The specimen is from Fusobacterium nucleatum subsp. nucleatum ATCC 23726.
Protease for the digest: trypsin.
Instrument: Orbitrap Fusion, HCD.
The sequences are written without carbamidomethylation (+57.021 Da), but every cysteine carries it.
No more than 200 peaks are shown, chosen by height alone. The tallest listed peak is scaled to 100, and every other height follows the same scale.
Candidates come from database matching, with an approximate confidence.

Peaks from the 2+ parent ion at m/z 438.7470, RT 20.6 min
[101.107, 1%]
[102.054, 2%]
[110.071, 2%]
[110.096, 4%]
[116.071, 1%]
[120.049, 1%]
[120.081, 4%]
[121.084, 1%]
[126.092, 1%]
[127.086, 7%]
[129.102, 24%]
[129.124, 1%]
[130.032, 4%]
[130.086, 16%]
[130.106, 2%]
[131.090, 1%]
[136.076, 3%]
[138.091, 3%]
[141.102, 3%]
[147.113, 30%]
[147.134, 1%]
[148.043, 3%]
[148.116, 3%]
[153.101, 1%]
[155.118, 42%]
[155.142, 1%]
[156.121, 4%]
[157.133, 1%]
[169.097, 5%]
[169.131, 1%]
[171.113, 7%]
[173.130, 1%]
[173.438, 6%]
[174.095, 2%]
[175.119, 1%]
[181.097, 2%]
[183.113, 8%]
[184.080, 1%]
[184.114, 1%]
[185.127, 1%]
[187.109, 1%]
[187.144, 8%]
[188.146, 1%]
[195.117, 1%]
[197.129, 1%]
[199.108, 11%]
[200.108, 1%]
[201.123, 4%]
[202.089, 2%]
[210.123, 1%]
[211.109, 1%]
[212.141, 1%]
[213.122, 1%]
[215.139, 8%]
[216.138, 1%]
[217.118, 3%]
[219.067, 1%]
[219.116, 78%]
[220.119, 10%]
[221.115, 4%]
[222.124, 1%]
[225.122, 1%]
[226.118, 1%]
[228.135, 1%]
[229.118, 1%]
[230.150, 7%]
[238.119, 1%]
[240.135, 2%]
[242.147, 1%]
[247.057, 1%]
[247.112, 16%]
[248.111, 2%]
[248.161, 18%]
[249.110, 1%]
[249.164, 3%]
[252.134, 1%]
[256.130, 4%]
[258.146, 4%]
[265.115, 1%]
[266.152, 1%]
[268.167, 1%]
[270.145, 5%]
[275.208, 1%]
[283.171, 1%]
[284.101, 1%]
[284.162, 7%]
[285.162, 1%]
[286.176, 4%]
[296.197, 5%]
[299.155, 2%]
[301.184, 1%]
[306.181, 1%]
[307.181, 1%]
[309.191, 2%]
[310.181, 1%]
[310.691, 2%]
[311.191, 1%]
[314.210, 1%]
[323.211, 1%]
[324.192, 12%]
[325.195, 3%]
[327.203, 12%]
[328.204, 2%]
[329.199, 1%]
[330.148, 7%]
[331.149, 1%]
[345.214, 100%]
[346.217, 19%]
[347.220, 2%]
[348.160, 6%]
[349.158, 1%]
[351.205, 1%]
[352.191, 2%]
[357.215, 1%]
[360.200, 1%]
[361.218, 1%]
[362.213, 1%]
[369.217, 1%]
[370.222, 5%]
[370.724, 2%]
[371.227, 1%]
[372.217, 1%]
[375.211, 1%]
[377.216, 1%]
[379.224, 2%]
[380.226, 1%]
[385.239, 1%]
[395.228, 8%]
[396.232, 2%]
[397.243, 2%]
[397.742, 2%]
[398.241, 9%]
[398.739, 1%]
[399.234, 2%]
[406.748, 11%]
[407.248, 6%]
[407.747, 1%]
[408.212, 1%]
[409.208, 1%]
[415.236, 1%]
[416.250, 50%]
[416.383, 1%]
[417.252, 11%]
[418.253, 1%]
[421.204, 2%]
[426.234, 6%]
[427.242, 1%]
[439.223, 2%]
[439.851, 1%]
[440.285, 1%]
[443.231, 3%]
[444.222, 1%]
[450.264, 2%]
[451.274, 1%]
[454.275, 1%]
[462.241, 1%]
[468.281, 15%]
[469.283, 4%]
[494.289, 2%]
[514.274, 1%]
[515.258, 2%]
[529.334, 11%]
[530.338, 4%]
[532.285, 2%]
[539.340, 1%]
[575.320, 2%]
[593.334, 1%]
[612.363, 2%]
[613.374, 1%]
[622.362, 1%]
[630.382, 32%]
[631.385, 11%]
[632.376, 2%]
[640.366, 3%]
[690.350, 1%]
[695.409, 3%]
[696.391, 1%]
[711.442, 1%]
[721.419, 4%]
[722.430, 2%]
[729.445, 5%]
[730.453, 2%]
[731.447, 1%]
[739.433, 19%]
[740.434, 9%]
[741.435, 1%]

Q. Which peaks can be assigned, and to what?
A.
101.107  K immonium
120.049  a1
129.102  y1-H2O
130.086  y1-NH3
131.090  y1-NH3 isotope
141.102  internal AP-CO
147.113  y1
148.116  y1 isotope
157.133  internal IA-CO
169.097  internal AP
171.113  internal PT-CO
173.130  internal VT-CO
181.097  internal PT-H2O
183.113  b2-CH4SO
184.114  b2-CH4SO isotope
185.127  internal IA
187.144  internal TI-CO
188.146  internal TI-CO isotope
197.129  internal TI-H2O
199.108  internal PT
201.123  internal VT
215.139  internal TI
219.116  a2
220.119  a2 isotope
230.150  y2-H2O
247.112  b2
248.161  y2
249.164  y2 isotope
252.134  internal APT-H2O
268.167  internal TIA-H2O
270.145  internal APT
284.162  b3-CH4SO
285.162  b3-CH4SO isotope
286.176  internal TIA
296.197  internal VTI-H2O
307.181  y6-NH3++
314.210  internal VTI
327.203  y3-H2O
328.204  y3-H2O isotope
330.148  b3-H2O
331.149  b3-H2O isotope
345.214  y3
346.217  y3 isotope
347.220  y3 2nd isotope
348.160  b3
397.243  b4-CH4SO
398.241  y4-H2O
406.748  p-CH4SO++
407.248  p-CH4SO++ isotope
407.747  p-CH4SO++ 2nd isotope
416.250  y4
417.252  y4 isotope
418.253  y4 2nd isotope
443.231  b4-H2O
468.281  b5-CH4SO
469.283  b5-CH4SO isotope
514.274  b5-H2O
529.334  y5
530.338  y5 isotope
532.285  b5
630.382  y6
631.385  y6 isotope
711.442  y7-H2O
729.445  y7
730.453  y7 isotope

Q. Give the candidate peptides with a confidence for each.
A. M[Oxidation]VTIAPTK
Confidence in the match: high, 99%

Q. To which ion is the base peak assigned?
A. m/z: 345.214 | Ion: y3 | Description: the last 3 residues (PTK), charge 1+